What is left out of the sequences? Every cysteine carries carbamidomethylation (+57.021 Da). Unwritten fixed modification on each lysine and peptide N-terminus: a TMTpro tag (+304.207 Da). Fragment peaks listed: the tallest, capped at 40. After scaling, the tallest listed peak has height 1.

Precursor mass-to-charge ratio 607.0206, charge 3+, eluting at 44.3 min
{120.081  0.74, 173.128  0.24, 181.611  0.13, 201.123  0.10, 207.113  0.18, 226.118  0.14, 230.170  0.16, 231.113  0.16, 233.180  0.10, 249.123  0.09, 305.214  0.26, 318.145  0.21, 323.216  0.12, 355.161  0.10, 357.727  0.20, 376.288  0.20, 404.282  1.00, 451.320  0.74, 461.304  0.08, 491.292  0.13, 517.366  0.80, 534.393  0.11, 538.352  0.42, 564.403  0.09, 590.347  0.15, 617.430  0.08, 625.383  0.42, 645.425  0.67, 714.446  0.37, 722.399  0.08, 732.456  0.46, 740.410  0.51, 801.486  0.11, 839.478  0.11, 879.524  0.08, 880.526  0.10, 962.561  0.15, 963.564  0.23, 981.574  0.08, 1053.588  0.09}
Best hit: VLQSFTVDSSK
Match probability: 99%
Chemical formula: C69[13C]14H137N15[15N]4O25; Calculated mass: 1818.0384 Da; Share of listed intensity explained: 75%; Cleavages seen: 10 of 10; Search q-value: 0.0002; Neutral mass: 1818.040 Da; Order not shown by the fragments: none
Fragment matches: y1 (451.320) | y2 (538.352) | y3 (625.383) | y4 (740.410) | y5 (839.478) | b1 (404.282) | b2 (517.366) | b3 (645.425) | b4 (732.456) | b5 (879.524) | y4-18 (722.399) | b4-18 (714.446) | b6-18 (962.561) | a1 (376.288) | a3 (617.430) | int(TV-28) (173.128) | int(TV) (201.123) | int(FT-18) (231.113) | int(FT) (249.123) | imm. F (120.081) | whole tag (305.214)

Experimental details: Organism(s): Homo sapiens. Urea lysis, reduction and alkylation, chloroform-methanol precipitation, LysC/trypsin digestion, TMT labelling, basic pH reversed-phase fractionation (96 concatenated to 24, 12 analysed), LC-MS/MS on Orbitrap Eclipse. Sample conditions: material: Merkel cell carcinoma cells. Enzyme used for proteolysis: trypsin. Which instrument and fragmentation? Orbitrap Eclipse and HCD.